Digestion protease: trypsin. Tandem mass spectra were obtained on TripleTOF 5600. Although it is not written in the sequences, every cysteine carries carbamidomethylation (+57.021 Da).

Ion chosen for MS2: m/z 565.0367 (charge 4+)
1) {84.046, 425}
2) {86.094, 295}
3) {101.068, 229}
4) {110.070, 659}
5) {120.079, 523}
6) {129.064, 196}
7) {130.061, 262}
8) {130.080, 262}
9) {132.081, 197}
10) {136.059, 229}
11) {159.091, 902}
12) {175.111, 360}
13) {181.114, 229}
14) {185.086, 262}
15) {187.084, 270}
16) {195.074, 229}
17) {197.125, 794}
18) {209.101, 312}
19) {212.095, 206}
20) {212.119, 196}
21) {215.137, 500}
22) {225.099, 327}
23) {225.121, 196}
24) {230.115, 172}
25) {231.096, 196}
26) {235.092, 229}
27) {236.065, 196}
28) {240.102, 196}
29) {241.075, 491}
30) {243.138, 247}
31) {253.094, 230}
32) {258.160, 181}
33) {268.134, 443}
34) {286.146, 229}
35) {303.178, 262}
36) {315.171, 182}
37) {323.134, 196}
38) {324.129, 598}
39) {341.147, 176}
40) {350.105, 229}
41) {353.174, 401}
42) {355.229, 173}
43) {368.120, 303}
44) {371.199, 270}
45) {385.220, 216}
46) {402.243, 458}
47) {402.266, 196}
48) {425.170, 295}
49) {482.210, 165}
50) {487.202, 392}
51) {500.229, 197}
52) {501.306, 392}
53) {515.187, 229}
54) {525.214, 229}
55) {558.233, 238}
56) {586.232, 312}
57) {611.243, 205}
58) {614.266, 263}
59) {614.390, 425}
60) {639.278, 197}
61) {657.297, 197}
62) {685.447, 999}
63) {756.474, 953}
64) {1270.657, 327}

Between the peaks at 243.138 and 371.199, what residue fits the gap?
The residue mass of glutamine (Q) is 128.059, which matches the gap of 128.061.

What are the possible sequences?
EIQETTWVFDDHAAIVVQR [99%]

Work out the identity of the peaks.
y2 = 303.178, y3 = 402.243, y4 = 501.306, y5 = 614.390, y6 = 685.447, y7 = 756.474, y11 = 1270.657, b2 = 243.138, b3 = 371.199, b4 = 500.229, y2-NH3 = 286.146, y3-NH3 = 385.220, b2-H2O = 225.121, a2 = 215.137, internal-DHA = 324.129, internal-DDH = 368.120, internal-FDDH = 515.187, Imm-E-H2O = 84.046, Imm-L/I = 86.094, Imm-H = 110.070, Imm-F = 120.079, Imm-W = 159.091

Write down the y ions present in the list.
y2, y3, y4, y5, y6, y7 and y11.

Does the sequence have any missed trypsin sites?
No site was missed.

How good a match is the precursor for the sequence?
With a calculated m/z of 565.0367, the error comes to +0.1 ppm.